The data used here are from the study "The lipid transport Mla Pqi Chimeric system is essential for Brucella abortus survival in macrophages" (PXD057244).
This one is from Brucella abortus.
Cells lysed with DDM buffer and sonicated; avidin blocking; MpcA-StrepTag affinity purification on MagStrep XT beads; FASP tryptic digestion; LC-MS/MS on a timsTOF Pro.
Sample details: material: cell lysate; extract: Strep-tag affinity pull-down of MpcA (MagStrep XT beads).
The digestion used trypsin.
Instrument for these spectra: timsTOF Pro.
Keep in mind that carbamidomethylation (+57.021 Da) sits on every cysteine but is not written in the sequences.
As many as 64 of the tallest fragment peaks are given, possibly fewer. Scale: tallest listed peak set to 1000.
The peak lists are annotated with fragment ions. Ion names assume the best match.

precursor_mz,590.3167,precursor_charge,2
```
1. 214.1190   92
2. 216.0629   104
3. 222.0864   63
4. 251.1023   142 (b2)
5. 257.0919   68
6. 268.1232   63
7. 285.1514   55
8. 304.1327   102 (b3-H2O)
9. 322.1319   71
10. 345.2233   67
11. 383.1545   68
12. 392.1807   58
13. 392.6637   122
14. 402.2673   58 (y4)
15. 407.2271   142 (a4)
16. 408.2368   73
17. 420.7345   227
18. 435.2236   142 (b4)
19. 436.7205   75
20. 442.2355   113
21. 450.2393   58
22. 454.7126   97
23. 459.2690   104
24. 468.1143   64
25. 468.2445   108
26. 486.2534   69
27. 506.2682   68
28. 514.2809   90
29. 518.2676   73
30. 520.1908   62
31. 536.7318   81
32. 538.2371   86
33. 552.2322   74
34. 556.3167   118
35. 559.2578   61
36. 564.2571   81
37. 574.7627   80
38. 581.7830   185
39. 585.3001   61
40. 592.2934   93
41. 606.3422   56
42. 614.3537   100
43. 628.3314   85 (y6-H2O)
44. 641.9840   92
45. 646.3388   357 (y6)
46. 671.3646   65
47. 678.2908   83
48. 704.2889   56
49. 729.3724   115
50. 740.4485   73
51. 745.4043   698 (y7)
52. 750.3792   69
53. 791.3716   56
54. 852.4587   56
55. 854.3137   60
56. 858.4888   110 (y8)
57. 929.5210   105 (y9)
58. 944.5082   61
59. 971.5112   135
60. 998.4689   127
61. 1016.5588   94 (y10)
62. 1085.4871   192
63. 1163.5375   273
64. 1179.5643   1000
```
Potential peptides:
1. YSAIVEDGVVK (prob. 0.99)
Modifications: none
Precursor error: +0.5 ppm
Intensity explained: 26%
Cleavages seen: 6 of 10
From protein: Glutathione-dependent peroxiredoxin (BruAb1_0500, Q57EP3)
Position in protein: 128-138
Stretches of unproven order: E6-D7, G8-K11